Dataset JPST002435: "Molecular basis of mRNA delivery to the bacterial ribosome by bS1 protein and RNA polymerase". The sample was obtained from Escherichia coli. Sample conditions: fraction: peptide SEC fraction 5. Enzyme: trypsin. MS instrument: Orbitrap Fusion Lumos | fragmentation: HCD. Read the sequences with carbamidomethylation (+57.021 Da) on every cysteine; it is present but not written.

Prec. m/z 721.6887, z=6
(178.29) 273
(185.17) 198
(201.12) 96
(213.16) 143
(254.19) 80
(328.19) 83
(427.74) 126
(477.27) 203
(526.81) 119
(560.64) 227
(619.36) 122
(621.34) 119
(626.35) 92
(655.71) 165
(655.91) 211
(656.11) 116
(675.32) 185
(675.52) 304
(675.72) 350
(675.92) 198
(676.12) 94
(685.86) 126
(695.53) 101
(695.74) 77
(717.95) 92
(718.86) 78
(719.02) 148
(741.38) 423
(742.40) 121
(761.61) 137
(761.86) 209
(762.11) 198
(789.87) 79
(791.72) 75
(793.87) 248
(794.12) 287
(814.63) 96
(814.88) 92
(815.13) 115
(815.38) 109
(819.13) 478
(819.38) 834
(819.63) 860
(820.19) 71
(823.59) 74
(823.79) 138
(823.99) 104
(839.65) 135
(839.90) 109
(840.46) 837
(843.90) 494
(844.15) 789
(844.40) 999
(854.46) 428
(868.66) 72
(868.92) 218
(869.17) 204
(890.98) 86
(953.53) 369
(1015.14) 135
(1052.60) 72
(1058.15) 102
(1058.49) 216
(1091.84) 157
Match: LVDVAQDLVVTEDDCGTHEGIMM[+15.9949]TPVIEGGDVKEPLRDR - 45%; or LVDVAQDLVVTEDDCGTHEGIM[+15.9949]MTPVIEGGDVKEPLRDR - 40%
The fragments leave the site open.
Measured neutral mass: 4324.089 Da
Fragment matches, assuming the first:
840.46  y15(2+)
854.46  b8
741.38  b7
953.53  b9
560.64  y15(3+)
1058.49  y28(3+) iso1
185.17  a2
1091.84  y29(3+)
719.02  prec-NH3(6+) iso1
213.16  b2
1015.14  y27(3+)
685.86  y12(2+)
742.40  y13(2+)
621.34  y11(2+)
1058.15  y28(3+)
626.35  b6
890.98  y16(2+)
328.19  b3
718.86  prec-NH3(6+)
1052.60  b10